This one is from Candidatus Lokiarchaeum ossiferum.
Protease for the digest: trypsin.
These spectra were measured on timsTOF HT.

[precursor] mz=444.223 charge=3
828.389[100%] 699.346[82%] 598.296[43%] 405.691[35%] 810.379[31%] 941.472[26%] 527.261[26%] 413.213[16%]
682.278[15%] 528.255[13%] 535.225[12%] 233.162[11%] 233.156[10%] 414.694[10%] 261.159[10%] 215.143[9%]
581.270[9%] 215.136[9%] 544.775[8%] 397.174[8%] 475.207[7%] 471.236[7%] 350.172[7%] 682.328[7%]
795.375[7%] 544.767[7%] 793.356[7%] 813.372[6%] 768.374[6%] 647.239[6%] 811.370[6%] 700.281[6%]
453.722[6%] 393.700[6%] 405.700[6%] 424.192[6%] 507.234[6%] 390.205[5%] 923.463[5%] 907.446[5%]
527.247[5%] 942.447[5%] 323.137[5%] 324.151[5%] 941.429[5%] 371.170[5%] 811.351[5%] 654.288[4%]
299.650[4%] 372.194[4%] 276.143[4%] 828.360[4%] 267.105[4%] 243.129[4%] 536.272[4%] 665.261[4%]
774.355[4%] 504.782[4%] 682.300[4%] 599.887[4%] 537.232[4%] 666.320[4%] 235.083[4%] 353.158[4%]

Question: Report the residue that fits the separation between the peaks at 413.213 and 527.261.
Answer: Gap 114.048: asparagine (N), residue mass 114.043.

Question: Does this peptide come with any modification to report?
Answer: No, none.

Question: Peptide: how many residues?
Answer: Number of residues: 11.

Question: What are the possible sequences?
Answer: EIFLETANHEK, 99%

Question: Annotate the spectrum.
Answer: 413.213: y3+ | 527.261: y4+ | 598.296: y5+ | 299.650: y5++ | 699.346: y6+ | 350.172: y6++ | 828.389: y7+ | 414.694: y7++ | 941.472: y8+ | 471.236: y8++ | 544.775: y9++ | 243.129: b2+ | 390.205: b3+ | 528.255: b9++ | 581.270: y5-NH3+ | 682.328: y6-NH3+ | 810.379: y7-H2O+ | 811.351: y7-NH3+ | 405.691: y7-H2O++ | 923.463: y8-H2O+ | 372.194: b3-H2O+ | 215.136: a2+ | 261.159: internal IF | 424.192: internal TANH

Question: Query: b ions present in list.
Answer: b2, b3 and b9.

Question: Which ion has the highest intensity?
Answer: mz=828.389; ion=y7+; description=the last 7 residues (ETANHEK), charge 1+